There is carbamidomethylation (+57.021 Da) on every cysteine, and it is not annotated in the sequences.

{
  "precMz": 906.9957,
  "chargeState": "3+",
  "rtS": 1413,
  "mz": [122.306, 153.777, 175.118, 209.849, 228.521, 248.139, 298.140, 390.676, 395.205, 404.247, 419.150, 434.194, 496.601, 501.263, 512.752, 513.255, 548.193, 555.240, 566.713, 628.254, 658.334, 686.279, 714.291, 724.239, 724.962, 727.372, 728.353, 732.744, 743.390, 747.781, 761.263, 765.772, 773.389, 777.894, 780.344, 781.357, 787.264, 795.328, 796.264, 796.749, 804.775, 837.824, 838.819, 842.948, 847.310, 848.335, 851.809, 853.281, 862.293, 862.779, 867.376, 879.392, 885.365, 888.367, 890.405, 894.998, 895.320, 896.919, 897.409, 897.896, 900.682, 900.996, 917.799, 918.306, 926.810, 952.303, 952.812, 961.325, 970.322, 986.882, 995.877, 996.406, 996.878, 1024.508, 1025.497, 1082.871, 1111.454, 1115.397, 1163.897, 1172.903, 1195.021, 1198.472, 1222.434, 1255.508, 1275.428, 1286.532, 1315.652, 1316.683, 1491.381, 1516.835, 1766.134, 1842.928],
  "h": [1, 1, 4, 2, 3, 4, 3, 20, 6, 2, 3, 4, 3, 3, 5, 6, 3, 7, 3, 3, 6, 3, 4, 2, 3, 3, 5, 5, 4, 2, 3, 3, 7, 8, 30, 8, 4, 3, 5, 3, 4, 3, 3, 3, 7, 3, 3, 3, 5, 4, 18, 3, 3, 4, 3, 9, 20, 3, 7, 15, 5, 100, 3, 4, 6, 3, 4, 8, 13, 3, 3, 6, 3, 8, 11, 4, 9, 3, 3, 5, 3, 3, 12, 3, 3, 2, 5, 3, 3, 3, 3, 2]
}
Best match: QFVCDHDDDCGDGSDESPQCGYR, very strong, 99%
Formula: C106H151N33O46S3
Precursor mass error: -0.0 ppm
Bond coverage: 14 of 22
Identified fragments:
175.118	y1
248.139	a2
390.676	y6(2+)
395.205	y3
434.194	y7(2+)
555.240	y4
566.713	b9(2+)
628.254	y11(2+)
714.291	y13(2+)
724.239	b12-NH3(2+)
732.744	b12(2+)
761.263	b13(2+)
780.344	y6
796.264	b14-NH3(2+)
804.775	b14(2+)
851.809	y15(2+)
853.281	b15-H2O(2+)
862.293	b15(2+)
867.376	y7
900.996	precursor-H2O(3+)
917.799	b16-H2O(2+)
918.306	b16-NH3(2+)
926.810	b16(2+)
961.325	b17-H2O(2+)
970.322	b17(2+)
996.406	y8
1082.871	b19(2+)
1111.454	y9
1163.897	y20-H2O(2+)
1172.903	y20(2+)
1198.472	y10
1222.434	y21(2+)
1255.508	y11
1275.428	b10-NH3

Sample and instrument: Conditions of this sample: run type: standard. For these spectra the fragmentation method was HCD. The peptides are synthetic standards.